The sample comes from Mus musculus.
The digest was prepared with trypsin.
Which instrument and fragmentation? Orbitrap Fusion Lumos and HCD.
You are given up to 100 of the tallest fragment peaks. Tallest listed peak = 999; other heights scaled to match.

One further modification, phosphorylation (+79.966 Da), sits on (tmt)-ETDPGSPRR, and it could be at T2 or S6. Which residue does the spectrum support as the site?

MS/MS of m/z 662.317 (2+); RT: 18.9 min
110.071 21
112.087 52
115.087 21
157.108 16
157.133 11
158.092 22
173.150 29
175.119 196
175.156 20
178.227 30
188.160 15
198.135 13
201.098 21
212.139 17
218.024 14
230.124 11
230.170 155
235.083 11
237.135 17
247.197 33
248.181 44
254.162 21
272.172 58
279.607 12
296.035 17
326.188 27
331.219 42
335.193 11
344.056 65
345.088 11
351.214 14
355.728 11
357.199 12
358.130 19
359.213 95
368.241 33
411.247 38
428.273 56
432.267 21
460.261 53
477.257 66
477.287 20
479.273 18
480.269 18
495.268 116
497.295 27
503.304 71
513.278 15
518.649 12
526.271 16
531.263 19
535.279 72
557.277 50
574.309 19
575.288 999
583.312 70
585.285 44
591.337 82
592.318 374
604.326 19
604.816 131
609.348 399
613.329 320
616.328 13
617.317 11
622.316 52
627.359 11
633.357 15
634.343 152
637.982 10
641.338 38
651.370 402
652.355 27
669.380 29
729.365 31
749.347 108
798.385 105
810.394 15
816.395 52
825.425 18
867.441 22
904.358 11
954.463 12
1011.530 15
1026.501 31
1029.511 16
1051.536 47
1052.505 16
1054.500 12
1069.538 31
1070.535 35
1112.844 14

Position of the modification: S6. Written out: (tmt)-ETDPGS(ph)PRR. b2 at 460.261, b3 at 575.288 and y6 at 749.347 will fit S6 but will not fit T2.

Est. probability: 0.99
Marked peaks: y1 175.12 | y2 331.22 | y3 428.27 | y6 749.35 | b1 359.21 | b2 460.26 | b3 575.29 | b5 729.37 | y1-18 157.11 | y1-17 158.09 | y3-17 411.25 | y4-98 497.30 | y6-98 651.37 | y6-98^2+ 326.19 | y8-98 867.44 | b3-18 557.28 | b6-98 798.39 | b8-98 1051.54 | b8-98^2+ 526.27 | a2 432.27 | precursor-98^2+ 613.33 | int PR 254.16 | immonium R-17 112.09 | tag ion 230.17